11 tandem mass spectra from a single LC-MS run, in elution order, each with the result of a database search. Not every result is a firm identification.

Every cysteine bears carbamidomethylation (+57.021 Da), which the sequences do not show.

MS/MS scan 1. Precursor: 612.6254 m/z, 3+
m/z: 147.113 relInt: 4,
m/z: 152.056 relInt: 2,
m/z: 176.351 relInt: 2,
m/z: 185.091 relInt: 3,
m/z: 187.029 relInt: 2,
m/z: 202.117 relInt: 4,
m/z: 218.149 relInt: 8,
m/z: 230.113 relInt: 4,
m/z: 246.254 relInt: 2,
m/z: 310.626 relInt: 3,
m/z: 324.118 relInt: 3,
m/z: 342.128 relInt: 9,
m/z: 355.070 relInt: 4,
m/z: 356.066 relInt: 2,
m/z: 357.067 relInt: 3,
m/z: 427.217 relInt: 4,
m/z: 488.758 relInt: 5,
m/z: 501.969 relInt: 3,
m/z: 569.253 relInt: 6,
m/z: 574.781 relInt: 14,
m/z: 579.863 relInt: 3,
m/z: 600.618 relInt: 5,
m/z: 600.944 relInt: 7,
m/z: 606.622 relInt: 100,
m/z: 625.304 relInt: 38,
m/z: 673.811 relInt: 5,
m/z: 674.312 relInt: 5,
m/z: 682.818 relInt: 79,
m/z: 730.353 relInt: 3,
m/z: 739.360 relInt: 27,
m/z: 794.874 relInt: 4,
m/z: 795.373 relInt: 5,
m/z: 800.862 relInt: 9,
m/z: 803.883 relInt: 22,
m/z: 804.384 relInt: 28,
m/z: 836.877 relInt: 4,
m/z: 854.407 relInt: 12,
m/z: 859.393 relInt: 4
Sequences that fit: {"QTEIDTGDREGVTSEAK": "near certain, 99%"}
Calculated monoisotopic mass: 1834.8545 Da
Assignments: y1 (147.11), a2 (202.12), y2 (218.15), b2 (230.11), b3-17 (342.13), y9^2 (488.76), b5-18 (569.25), y11^2 (574.78), parent-18^3 (606.62), y12^2 (625.30), y13-18^2 (673.81), y13-17^2 (674.31), y13^2 (682.82), y14-18^2 (730.35), y14^2 (739.36), y15-18^2 (794.87), y15-17^2 (795.37), b15-18^2 (800.86), y15^2 (803.88), y15^2 iso1 (804.38), b16-17^2 (836.88), y16^2 (854.41)

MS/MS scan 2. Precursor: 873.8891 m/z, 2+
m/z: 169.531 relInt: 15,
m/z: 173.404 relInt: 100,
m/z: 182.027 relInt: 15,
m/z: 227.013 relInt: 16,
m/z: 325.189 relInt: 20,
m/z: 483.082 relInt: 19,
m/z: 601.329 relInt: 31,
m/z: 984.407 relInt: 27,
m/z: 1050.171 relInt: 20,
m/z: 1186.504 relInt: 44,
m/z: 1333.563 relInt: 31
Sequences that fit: {"LGTAAM[+15.9949]TTAGMSTDQM[+15.9949]K": "long shot, 30%", "LGTAAM[+15.9949]TTAGM[+15.9949]STDQMK": "long shot, 30%"}
The fragments leave the site open.
Assignments for the first candidate: b4-18 (325.19), y9 (984.41), y11 (1186.50), y12 (1333.56)

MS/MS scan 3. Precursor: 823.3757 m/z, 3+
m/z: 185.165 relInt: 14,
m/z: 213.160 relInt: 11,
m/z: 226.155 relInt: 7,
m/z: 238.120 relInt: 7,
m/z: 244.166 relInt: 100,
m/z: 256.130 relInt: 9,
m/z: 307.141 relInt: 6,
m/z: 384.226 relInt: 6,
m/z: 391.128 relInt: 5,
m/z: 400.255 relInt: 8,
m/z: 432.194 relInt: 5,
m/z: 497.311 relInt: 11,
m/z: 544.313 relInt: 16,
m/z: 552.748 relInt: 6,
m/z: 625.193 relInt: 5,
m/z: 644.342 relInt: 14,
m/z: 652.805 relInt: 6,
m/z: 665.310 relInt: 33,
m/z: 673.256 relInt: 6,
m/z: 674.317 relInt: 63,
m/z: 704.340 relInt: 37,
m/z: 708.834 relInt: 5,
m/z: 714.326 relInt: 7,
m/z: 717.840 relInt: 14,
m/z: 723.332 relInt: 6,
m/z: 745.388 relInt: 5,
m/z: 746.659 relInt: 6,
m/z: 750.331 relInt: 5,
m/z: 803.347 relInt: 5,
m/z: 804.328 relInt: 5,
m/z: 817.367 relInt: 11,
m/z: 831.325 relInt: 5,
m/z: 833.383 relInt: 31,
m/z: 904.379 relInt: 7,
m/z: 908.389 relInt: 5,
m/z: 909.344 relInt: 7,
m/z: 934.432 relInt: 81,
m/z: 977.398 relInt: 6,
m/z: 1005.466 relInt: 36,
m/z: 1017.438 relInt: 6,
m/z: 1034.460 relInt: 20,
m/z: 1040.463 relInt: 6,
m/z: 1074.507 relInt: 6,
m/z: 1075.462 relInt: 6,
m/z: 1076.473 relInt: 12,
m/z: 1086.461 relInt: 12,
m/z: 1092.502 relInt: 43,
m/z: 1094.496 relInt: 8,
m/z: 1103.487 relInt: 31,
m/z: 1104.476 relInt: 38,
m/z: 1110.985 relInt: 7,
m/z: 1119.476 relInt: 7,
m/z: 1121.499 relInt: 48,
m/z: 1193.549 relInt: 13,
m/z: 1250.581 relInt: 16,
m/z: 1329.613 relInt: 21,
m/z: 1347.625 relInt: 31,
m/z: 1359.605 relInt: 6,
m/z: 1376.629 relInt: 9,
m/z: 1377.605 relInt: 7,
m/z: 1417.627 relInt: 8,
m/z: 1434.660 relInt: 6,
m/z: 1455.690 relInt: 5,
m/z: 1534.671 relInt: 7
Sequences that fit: {"IVNGIM[+15.9949]TCESPGTSATECGSGVPK": "near certain, 99%"}
Calculated monoisotopic mass: 2467.1029 Da
Assignments: a2 (185.17), b2 (213.16), y2-18 (226.16), internal-PGT-18 (238.12), y2 (244.17), internal-PGT (256.13), b4 (384.23), internal-TCE (391.13), y4 (400.26), internal-NGIM[+15.9949] (432.19), b5 (497.31), y6 (544.31), b6 (644.34), y14-18^2 (665.31), y14^2 (674.32), y7 (704.34), y15-18^2 (708.83), y15^2 (717.84), b7 (745.39), parent-18^3 (817.37), y8 (833.38), y18-17^2 (904.38), y9 (934.43), y19-18^2 (977.40), y10 (1005.47), b9-17 (1017.44), b9 (1034.46), y11-18 (1074.51), y11-17 (1075.46), y11 (1092.50), b10-18 (1103.49), b10-17 (1104.48), y22-18^2 (1119.48), b10 (1121.50), y12 (1193.55), y13 (1250.58), y14-18 (1329.61), y14 (1347.63), b13-17 (1359.61), b13 (1376.63), y15-17 (1417.63), y15 (1434.66), b15 (1534.67)

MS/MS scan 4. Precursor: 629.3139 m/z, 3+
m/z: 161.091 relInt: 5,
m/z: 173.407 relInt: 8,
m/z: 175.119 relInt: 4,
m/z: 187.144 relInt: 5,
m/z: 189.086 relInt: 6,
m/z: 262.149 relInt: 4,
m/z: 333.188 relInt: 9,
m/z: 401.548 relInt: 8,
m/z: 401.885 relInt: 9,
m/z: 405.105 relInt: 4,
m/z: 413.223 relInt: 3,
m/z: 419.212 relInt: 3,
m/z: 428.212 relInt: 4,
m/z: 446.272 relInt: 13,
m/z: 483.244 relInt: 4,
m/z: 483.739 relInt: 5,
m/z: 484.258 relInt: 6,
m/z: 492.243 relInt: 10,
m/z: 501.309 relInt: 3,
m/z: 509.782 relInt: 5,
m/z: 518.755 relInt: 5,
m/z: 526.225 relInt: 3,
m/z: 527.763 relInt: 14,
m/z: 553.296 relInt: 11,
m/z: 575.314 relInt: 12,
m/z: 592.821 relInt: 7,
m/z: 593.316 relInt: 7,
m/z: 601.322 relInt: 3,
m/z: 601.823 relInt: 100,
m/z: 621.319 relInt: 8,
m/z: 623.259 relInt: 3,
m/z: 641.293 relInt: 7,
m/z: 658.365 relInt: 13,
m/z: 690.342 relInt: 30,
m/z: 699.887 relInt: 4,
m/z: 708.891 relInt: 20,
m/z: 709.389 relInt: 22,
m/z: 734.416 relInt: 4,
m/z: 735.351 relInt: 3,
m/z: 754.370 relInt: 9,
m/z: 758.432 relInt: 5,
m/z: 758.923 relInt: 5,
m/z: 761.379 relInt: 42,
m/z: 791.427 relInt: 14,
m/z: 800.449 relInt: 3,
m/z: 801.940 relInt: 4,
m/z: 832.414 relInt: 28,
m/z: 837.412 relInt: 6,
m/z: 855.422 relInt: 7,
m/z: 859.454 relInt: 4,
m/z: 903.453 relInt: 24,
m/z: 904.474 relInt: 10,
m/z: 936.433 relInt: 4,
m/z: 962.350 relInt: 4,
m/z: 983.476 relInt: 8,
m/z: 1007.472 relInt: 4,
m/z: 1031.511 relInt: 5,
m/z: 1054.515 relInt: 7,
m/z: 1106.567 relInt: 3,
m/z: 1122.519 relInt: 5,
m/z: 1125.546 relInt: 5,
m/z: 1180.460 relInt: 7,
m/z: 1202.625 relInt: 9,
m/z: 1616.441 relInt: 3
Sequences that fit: {"LMHMQLTQAAADEIASR": "near certain, 99%"}
Calculated monoisotopic mass: 1884.9186 Da
Assignments: y1 (175.12), y2 (262.15), y3 (333.19), b7-18^2 (419.21), b7^2 (428.21), y4 (446.27), b8^2 (492.24), b9-18^2 (518.76), b9^2 (527.76), y5 (575.31), b5 (641.29), y6 (690.34), b6 (754.37), y7 (761.38), y8 (832.41), b7-18 (837.41), b7 (855.42), y9 (903.45), b8 (983.48), y10 (1031.51), b9 (1054.52), b10 (1125.55)

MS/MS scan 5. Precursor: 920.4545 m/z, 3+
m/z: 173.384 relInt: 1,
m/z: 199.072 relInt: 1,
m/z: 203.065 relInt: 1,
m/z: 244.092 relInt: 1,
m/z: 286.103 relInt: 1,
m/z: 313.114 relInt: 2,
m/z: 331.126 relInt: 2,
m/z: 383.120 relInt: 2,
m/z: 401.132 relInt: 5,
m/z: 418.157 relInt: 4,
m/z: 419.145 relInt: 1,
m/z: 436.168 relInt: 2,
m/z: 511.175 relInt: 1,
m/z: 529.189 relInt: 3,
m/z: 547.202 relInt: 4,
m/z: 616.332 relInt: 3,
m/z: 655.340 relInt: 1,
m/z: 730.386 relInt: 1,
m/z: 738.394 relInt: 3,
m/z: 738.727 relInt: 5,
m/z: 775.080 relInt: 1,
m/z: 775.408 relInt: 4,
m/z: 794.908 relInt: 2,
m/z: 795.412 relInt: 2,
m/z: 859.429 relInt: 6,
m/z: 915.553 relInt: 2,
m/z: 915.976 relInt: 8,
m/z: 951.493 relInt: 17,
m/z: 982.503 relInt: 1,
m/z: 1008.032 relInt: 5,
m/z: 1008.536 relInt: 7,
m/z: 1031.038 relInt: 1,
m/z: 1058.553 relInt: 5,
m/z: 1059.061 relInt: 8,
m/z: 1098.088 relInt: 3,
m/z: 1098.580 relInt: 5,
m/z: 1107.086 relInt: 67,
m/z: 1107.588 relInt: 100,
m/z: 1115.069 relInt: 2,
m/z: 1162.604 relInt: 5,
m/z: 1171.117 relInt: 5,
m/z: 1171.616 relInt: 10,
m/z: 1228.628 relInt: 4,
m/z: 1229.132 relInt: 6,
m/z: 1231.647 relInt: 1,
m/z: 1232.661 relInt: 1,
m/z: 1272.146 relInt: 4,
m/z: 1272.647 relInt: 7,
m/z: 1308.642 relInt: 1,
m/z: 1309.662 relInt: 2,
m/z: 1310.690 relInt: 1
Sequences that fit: {"ESSDQPTLAIEELDNSDFVQRPLR": "near certain, 99%"}
Calculated monoisotopic mass: 2758.3410 Da
Assignments: b2-18 (199.07), internal-SD (203.07), internal-DQ (244.09), b3-18 (286.10), internal-SDQ-18 (313.11), internal-SDQ (331.13), b4-18 (401.13), internal-SSDQ (418.16), b4 (419.15), b5-18 (529.19), b5 (547.20), y10^2 (616.33), y12^2 (730.39), y13^2 (794.91), y13^2 iso1 (795.41), y14^2 (859.43), y7 (915.55), y15^2 (915.98), y16^2 (951.49), y17^2 (1008.03), y17^2 iso1 (1008.54), y18^2 (1058.55), y18^2 iso1 (1059.06), y19-18^2 (1098.09), y19-17^2 (1098.58), y19^2 (1107.09), y19^2 iso1 (1107.59), y20-17^2 (1162.60), y20^2 (1171.12), y20^2 iso1 (1171.62), y21^2 (1228.63), y21^2 iso1 (1229.13), y10 (1231.65), y10 iso1 (1232.66), y22^2 (1272.15), y22^2 iso1 (1272.65)

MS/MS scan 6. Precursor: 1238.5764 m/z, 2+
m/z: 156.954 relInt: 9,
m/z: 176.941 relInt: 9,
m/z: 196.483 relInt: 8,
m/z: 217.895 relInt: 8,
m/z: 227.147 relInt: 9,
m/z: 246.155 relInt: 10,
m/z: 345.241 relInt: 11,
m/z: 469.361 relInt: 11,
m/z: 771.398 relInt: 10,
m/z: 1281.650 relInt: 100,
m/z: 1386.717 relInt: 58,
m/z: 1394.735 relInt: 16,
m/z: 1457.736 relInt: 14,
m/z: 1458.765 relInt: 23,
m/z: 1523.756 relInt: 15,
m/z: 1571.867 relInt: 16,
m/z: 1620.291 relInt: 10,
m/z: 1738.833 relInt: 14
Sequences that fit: {"SM[+15.9949]GNFGQNTEIPVFTEALYDAR": "toss-up, 60%"}
Assignments: y2 (246.16), y11 (1281.65), y12 (1394.74), y13 (1523.76), y15 (1738.83)

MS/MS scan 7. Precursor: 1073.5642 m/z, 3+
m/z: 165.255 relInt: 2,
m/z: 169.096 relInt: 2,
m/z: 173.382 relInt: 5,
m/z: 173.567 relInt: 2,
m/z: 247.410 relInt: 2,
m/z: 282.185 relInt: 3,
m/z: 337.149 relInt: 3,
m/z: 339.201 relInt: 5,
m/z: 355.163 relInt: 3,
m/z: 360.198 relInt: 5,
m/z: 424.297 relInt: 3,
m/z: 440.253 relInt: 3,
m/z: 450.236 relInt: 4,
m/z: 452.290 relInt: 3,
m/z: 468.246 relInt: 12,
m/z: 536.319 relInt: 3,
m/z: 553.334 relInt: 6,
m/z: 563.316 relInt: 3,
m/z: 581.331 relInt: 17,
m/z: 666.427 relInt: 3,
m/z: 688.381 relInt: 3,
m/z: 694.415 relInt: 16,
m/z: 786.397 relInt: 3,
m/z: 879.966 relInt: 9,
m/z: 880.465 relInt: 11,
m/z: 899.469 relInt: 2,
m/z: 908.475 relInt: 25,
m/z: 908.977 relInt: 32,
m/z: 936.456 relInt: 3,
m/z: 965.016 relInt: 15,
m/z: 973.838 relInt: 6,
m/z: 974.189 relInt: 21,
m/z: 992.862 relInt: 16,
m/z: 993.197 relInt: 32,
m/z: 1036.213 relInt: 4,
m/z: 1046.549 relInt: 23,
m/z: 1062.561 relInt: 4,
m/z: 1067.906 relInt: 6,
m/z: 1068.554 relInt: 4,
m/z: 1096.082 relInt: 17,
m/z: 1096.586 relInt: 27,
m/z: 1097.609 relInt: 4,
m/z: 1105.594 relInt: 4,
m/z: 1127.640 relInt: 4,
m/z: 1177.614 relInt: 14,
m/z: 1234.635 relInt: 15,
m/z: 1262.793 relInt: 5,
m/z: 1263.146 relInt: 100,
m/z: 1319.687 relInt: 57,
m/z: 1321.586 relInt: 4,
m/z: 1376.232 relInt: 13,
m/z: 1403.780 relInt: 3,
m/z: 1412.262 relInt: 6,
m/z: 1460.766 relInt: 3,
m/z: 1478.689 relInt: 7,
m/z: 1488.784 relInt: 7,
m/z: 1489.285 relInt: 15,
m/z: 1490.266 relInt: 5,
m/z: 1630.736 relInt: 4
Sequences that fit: {"IEGPALIGNYVYLGPGTEIRPYTVLGDNAR": "very likely, 90%"}
Calculated monoisotopic mass: 3217.6772 Da
Assignments: internal-GPAL (339.20), internal-EGPA (355.16), y3 (360.20), a5 (440.25), b5-18 (450.24), internal-PALIG (452.29), b5 (468.25), a6 (553.33), b6-18 (563.32), b6 (581.33), b7 (694.42), y16^2 (879.97), y16^2 iso1 (880.47), y17-18^2 (899.47), y17^2 (908.48), y17^2 iso1 (908.98), y18^2 (965.02), y28^3 (992.86), y28^3 iso1 (993.20), y19^2 (1046.55), y20^2 (1096.08), y20^2 iso1 (1096.59), y21^2 (1177.61), y22^2 (1234.64), y23^2 (1263.15), y24^2 (1319.69), y25^2 (1376.23), y28^2 (1488.78), y28^2 iso1 (1489.29)

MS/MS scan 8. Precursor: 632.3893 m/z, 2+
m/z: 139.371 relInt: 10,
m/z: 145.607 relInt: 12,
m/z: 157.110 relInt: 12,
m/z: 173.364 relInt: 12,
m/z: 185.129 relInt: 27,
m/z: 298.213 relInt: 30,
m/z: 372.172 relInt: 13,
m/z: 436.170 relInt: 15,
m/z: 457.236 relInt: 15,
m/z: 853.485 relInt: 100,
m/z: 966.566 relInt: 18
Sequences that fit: {"LALIPLSVYFK": "very likely, 90%"}
Calculated monoisotopic mass: 1262.7638 Da
Assignments: b2 (185.13), b3 (298.21), y7 (853.49), y8 (966.57)

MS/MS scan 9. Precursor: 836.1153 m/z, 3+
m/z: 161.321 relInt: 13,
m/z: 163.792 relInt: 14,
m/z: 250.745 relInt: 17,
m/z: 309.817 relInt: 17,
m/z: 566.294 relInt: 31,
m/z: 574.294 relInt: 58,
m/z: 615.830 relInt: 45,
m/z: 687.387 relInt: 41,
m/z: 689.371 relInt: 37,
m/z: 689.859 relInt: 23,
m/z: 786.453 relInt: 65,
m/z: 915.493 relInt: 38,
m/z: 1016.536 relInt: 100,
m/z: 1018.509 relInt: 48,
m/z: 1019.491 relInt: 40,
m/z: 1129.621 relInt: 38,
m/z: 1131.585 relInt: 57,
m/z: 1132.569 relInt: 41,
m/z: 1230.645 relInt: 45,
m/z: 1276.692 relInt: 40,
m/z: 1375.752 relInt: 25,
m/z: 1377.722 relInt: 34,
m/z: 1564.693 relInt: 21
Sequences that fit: {"RFGLEGAESAIVFLTEVLNEGVR": "very likely, 90%"}
Calculated monoisotopic mass: 2505.3227 Da
Assignments: b11^2 (566.29), y5 (574.29), b12^2 (615.83), y6 (687.39), b13^2 (689.37), y7 (786.45), y8 (915.49), y9 (1016.54), b10 (1018.51), y10 (1129.62), b11 (1131.59), b12 (1230.65), y11 (1276.69), y12 (1375.75), b13 (1377.72)

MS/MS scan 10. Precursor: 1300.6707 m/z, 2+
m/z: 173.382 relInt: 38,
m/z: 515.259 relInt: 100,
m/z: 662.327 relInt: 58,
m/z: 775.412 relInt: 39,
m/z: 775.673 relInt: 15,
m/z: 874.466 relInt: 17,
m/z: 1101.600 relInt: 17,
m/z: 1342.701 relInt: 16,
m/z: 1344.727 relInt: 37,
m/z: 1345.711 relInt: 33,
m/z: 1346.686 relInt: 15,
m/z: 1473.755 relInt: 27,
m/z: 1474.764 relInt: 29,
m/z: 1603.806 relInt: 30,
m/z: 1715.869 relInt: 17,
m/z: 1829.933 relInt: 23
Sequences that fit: {"ASAELATQLLEEGWNLVLFPEGGR": "very likely, 90%"}
Calculated monoisotopic mass: 2599.3282 Da
Assignments: y5 (515.26), y6 (662.33), y7 (775.41), y8 (874.47), y10 (1101.60), y12 (1344.73), y13 (1473.76), y13 iso1 (1474.76), y15 (1715.87)

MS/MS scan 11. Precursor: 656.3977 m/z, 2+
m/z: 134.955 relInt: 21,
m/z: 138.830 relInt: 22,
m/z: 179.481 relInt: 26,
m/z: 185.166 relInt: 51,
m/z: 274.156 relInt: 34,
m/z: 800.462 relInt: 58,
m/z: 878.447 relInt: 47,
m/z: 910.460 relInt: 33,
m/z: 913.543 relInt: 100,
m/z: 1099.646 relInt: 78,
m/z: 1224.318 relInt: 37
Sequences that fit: {"VLSVLESLPGIGK": "very likely, 90%"}
Calculated monoisotopic mass: 1310.7810 Da
Assignments: a2 (185.17), y8 (800.46), y9 (913.54), y11 (1099.65)

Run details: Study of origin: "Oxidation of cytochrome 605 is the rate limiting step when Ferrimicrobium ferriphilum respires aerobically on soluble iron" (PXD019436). The sample under study is from Ferrimicrobium acidiphilum DSM 19497. Recorded for this sample: strain: DSM 19497; material: cells. The proteins had been digested by trypsin. Spectra were recorded on Orbitrap Fusion using HCD fragmentation.